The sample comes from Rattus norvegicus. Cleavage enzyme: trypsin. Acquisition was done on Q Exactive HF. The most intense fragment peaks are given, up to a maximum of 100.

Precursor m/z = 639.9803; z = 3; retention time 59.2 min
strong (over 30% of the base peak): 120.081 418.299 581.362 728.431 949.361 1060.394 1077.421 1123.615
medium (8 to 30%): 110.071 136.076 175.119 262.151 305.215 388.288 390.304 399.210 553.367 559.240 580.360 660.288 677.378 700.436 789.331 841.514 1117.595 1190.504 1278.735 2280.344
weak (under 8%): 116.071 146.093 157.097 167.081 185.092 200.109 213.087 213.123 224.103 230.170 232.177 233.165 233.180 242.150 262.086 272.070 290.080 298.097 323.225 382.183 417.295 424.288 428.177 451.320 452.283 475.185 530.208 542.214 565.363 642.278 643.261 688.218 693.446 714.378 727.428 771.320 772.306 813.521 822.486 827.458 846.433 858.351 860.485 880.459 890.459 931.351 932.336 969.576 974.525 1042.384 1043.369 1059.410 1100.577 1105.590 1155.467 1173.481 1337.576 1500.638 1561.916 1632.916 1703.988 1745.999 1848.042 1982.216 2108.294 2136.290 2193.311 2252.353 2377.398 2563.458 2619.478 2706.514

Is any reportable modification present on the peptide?
Yes, as follows: a TMTpro tag on the N-terminus, carbamidomethylation on C6 and carbamidomethylation on C9.

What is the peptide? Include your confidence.
* (tmtpro)-LYFLQC(cam)ETC(cam)HSR 0.99

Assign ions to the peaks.
110.07 imm. H; 120.08 imm. F; 136.08 imm. Y; 175.12 y1+; 200.11 y3++; 242.15 internal-LQ; 262.09 internal-TC(cam); 262.15 y2+; 272.07 internal-C(cam)E-H2O; 290.08 internal-C(cam)E; 298.10 internal-C(cam)H; 305.22 tag ion; 382.18 y3-NH3+; 390.30 a1+; 399.21 y3+; 418.30 b1+; 475.19 y7++; 530.21 y8-H2O++; 542.21 y4-NH3+; 553.37 a2+; 559.24 y4+; 581.36 b2+; 642.28 y5-H2O+; 643.26 y5-NH3+; 660.29 y5+; 700.44 a3+; 728.43 b3+; 771.32 y6-H2O+; 772.31 y6-NH3+; 789.33 y6+; 813.52 a4+; 841.51 b4+; 931.35 y7-H2O+; 932.34 y7-NH3+; 949.36 y7+; 969.58 b5+; 1059.41 y8-H2O+; 1060.39 y8-NH3+; 1077.42 y8+; 1173.48 y9-NH3+; 1190.50 y9+; 1337.58 y10+; 1500.64 y11+

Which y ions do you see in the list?
y1, y2, y3, y4, y5, y6, y7, y8, y9, y10 and y11.

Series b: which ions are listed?
b1, b2, b3, b4 and b5.